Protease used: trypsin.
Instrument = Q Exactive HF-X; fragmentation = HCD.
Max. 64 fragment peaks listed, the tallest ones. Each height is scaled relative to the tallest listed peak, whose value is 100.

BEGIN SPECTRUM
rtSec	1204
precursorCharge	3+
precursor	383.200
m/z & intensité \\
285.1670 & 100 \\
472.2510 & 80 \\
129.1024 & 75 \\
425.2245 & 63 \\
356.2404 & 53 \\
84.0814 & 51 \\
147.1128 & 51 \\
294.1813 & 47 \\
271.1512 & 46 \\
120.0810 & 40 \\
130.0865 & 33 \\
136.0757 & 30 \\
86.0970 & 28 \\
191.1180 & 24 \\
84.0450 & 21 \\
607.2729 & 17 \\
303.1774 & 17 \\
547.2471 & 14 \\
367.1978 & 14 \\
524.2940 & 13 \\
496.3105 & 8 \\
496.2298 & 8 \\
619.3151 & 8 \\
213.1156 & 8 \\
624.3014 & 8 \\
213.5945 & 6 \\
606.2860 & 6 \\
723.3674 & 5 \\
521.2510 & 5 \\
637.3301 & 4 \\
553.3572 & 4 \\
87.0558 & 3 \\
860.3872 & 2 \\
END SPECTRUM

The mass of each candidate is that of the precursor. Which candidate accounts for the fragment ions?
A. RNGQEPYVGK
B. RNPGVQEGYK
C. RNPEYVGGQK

(B)

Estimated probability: 0.99
What each peak is: [(147.11, "y1"), (367.20, "y3"), (624.30, "y5"), (723.37, "y6"), (271.15, "b2"), (425.22, "b4"), (213.12, "b4^2"), (524.29, "b5"), (129.10, "y1-18"), (130.09, "y1-17"), (606.29, "y5-18"), (607.27, "y5-17"), (84.05, "imm E-18"), (84.08, "imm K-17"), (87.06, "imm N"), (136.08, "imm Y")]